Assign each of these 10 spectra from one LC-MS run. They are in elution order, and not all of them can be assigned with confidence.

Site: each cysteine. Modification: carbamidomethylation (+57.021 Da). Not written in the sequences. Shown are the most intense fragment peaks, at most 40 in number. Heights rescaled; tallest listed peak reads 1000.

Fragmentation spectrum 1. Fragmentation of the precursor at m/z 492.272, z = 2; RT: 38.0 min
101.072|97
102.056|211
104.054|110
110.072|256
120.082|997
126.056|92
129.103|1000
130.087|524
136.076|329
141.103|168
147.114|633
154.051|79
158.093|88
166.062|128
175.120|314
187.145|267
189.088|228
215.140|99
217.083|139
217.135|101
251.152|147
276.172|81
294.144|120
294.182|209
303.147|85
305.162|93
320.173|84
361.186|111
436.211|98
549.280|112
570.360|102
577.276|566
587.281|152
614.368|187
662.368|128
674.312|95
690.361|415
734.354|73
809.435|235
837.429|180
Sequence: YRQELFK, 0.98
PTMs: none
Intensity explained: 64%
Bonds covered: 4 of 6
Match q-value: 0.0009
Residues the ladder does not order: Y1-R2, Q3-E4
Peak identities: 101.072 [imm(Q)] | 102.056 [imm(E)] | 120.082 [imm(F)] | 129.103 [y1-H2O] | 130.087 [y1-NH3] | 136.076 [imm(Y)] | 147.114 [y1] | 276.172 [y2-H2O] | 294.182 [y2] | 303.147 [b2-NH3] | 320.173 [b2] | 549.280 [a4] | 577.276 [b4] | 662.368 [a5] | 690.361 [b5] | 809.435 [a6] | 837.429 [b6]

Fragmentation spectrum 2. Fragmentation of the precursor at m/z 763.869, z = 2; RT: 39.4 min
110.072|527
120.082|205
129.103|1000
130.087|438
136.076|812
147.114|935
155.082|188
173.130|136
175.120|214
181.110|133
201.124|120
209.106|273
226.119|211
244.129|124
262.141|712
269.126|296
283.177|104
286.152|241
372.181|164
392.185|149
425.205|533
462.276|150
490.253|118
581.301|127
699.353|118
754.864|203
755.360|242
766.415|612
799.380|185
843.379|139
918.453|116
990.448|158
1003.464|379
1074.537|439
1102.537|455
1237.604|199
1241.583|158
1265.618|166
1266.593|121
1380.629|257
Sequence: ERPQSNSFGVYDK, 0.99
PTMs: none
Intensity explained: 68%
Bonds covered: 8 of 12
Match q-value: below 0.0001
Residues the ladder does not order: P3-S7
Peak identities: 120.082 [imm(F)] | 129.103 [y1-H2O] | 130.087 [y1-NH3] | 136.076 [imm(Y)] | 147.114 [y1] | 226.119 [int(PQ)] | 244.129 [y2-H2O] | 262.141 [y2] | 269.126 [b2-NH3] | 286.152 [b2] | 425.205 [y3] | 581.301 [y5] | 699.353 [y12++] | 754.864 [precursor-H2O++] | 755.360 [precursor-NH3++] | 799.380 [b7] | 1003.464 [b9] | 1074.537 [a10] | 1102.537 [b10] | 1241.583 [y11] | 1380.629 [b12]

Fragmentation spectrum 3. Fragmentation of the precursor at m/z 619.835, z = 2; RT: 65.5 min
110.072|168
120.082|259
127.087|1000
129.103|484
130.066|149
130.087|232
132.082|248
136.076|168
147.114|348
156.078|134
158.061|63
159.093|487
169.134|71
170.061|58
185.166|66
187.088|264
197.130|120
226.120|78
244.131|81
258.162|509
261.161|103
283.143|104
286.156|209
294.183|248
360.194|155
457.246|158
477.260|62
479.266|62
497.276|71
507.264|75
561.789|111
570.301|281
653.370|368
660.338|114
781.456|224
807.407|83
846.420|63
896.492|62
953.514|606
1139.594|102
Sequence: VWGDKPVYFK, 0.99
PTMs: none
Intensity explained: 63%
Bonds covered: 7 of 9
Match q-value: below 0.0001
Residues the ladder does not order: D4-K5, P6-V7
Peak identities: 120.082 [imm(F)] | 129.103 [y1-H2O] | 130.087 [y1-NH3] | 136.076 [imm(Y)] | 147.114 [y1] | 159.093 [imm(W)] | 169.134 [int(PV-CO)] | 197.130 [int(PV)] | 244.131 [int(DK)] | 258.162 [a2] | 286.156 [b2] | 294.183 [y2] | 360.194 [int(PVY)] | 457.246 [y3] | 477.260 [y8++] | 507.264 [int(PVYF)] | 561.789 [y9-NH3++] | 570.301 [y9++] | 653.370 [y5] | 896.492 [y7] | 953.514 [y8] | 1139.594 [y9]

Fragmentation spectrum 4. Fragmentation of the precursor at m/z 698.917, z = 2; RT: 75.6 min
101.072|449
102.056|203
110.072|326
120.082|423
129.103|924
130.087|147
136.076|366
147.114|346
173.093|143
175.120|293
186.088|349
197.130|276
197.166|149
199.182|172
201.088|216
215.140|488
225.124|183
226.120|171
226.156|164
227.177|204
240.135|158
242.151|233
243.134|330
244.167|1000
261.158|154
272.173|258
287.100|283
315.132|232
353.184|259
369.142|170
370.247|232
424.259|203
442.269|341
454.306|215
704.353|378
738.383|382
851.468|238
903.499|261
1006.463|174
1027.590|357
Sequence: KQLPTVFEPLPK, 0.90
PTMs: none
Intensity explained: 39%
Bonds covered: 4 of 11
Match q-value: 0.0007
Residues the ladder does not order: K1-L3, P4-E8, P9-L10
Peak identities: 101.072 [imm(Q)] | 102.056 [imm(E)] | 120.082 [imm(F)] | 129.103 [y1-H2O] | 130.087 [y1-NH3] | 147.114 [y1] | 226.156 [y2-H2O] | 240.135 [b2-NH3] | 244.167 [y2] | 370.247 [b3] | 454.306 [y4] | 1027.590 [y9]

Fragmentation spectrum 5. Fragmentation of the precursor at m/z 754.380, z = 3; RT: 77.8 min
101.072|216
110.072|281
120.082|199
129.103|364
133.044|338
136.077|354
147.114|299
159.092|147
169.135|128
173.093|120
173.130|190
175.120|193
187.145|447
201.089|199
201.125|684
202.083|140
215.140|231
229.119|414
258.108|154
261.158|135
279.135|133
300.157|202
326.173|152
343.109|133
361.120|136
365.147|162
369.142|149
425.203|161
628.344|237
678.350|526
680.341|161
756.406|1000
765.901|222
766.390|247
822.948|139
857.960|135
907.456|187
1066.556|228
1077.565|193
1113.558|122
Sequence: EACWAISNASSGGLTKPDQIR, 0.90
PTMs: only the fixed ones
Intensity explained: 21%
Bonds covered: 6 of 20
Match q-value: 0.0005
Residues the ladder does not order: E1-A2, A5-I6, S7-K16, P17-I20
Peak identities: 101.072 [imm(Q)] | 133.044 [imm(C(cam))] | 159.092 [imm(W)] | 173.093 [a2] | 175.120 [y1] | 201.089 [b2] | 343.109 [b3-H2O] | 361.120 [b3] | 628.344 [y5] | 765.901 [y15++] | 857.960 [y17++]
Probable co-eluting peptide: DIAEGLTQPGVYDK, 2+, precursor 753.38. Ions: 147.114 [y1] | 229.119 [b2] | 300.157 [b3] | 425.203 [y3] | 678.350 [y6] | 907.456 [y8] | 1077.565 [y10]

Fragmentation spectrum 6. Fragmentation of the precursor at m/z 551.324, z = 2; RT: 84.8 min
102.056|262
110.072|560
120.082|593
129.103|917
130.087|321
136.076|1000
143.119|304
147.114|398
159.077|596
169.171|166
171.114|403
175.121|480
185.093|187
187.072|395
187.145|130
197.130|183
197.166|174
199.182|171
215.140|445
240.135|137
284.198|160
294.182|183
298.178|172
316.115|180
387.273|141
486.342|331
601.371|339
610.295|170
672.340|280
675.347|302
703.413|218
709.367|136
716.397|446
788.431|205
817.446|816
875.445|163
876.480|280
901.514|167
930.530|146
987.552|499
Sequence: LGLTDDVIVR selected as M+1, 0.90
PTMs: none
Intensity explained: 31%
Bonds covered: 8 of 9
Residues the ladder does not order: I8-V9
Peak identities: 143.119 [a2] | 171.114 [b2] | 175.121 [y1] | 284.198 [b3] | 387.273 [y3] | 486.342 [y4] | 601.371 [y5] | 716.397 [y6] | 817.446 [y7] | 930.530 [y8] | 987.552 [y9]

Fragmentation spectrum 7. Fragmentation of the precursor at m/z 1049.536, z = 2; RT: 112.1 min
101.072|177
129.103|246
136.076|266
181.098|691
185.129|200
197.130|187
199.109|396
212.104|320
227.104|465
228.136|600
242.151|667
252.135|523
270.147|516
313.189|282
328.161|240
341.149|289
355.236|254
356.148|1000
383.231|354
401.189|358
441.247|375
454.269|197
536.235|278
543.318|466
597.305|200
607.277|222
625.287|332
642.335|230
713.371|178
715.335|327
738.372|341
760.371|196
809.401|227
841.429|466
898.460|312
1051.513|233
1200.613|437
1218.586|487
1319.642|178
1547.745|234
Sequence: LQAQPTMAPVYPEEPTALAA, 0.90
PTMs: none
Intensity explained: 52%
Bonds covered: 6 of 19
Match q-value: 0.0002
Residues the ladder does not order: L1-Q2, P5-A8, P9-Y11, P12-E14, P15-A20
Peak identities: 101.072 [imm(Q)] | 136.076 [imm(Y)] | 242.151 [b2] | 252.135 [int(PTA-H2O)] | 270.147 [int(PTA)] | 313.189 [b3] | 328.161 [int(QAQ)] | 356.148 [int(PEE)] | 383.231 [int(PTAL)] | 401.189 [int(PTMA)] | 441.247 [b4] | 454.269 [int(PTALA)] | 543.318 [y6] | 625.287 [int(PEEPTA)] | 715.335 [int(PVYPEE)] | 841.429 [b8] | 898.460 [y9] | 1200.613 [b11]

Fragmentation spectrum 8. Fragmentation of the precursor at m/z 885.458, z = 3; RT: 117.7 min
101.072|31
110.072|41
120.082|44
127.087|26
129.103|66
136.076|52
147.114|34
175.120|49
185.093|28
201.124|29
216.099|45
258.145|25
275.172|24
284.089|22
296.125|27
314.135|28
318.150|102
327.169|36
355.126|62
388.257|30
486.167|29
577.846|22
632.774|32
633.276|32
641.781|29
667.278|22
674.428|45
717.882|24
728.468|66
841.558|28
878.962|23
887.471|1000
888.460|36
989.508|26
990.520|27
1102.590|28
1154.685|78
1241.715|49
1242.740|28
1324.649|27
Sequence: QGDAMLSSHSGQTISPSEIGGLILQK, 0.90
PTMs: none
Intensity explained: 28%
Bonds covered: 7 of 25
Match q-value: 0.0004
Residues the ladder does not order: Q1-I14, P16-E18, G20-I23
Peak identities: 101.072 [a1] | 110.072 [imm(H)] | 129.103 [y1-H2O] | 147.114 [y1] | 258.145 [y2-NH3] | 275.172 [y2] | 284.089 [b3-NH3] | 296.125 [int(PSE-H2O)] | 314.135 [int(PSE)] | 355.126 [b4-NH3] | 388.257 [y3] | 486.167 [b5-NH3] | 577.846 [y11++] | 641.781 [b13-H2O++] | 728.468 [y7] | 841.558 [y8] | 1154.685 [y11] | 1241.715 [y12]

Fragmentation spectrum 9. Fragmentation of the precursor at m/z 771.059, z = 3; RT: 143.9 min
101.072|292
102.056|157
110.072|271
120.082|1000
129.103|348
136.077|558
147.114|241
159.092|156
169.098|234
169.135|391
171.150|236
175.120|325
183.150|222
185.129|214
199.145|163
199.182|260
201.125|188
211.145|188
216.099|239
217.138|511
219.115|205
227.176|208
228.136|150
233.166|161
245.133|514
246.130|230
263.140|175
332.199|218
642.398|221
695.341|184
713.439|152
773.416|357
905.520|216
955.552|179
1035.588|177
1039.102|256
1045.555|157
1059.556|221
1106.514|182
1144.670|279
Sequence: EANLHPTLDDVVQALTSTCVK, 0.60
Peak identities: 101.072 [imm(Q)] | 102.056 [a1] | 110.072 [imm(H)] | 129.103 [y1-H2O] | 147.114 [y1] | 695.341 [y6] | 1106.514 [b10]

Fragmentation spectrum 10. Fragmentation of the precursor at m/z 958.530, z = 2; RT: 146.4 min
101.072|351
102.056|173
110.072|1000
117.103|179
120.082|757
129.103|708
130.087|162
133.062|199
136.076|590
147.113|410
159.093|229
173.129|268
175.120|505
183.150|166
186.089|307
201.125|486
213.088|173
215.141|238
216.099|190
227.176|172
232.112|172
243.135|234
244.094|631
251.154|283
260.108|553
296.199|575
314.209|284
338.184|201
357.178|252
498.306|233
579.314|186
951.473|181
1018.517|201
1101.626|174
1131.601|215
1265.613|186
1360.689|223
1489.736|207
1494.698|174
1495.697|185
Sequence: LSILETQLEDYLHLTK, 0.99
PTMs: none
Intensity explained: 48%
Bonds covered: 8 of 15
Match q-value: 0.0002
Residues the ladder does not order: L1-S2, T6-Q7, E9-L12, H13-T15
Peak identities: 101.072 [imm(Q)] | 102.056 [imm(E)] | 110.072 [imm(H)] | 129.103 [y1-H2O] | 130.087 [y1-NH3] | 136.076 [imm(Y)] | 147.113 [y1] | 173.129 [a2] | 201.125 [b2] | 296.199 [b3-H2O] | 314.209 [b3] | 498.306 [y4] | 1018.517 [y8] | 1131.601 [y9] | 1360.689 [y11] | 1489.736 [y12]

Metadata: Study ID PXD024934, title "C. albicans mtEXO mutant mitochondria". The sample was obtained from Candida albicans. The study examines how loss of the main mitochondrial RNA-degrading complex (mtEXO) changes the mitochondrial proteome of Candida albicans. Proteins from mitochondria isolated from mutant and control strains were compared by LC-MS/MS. Conditions of this sample: material: isolated mitochondria; extract: FASP trypsin digest. The proteins were cleaved with trypsin. Spectra from LTQ Orbitrap Elite, fragmentation method HCD.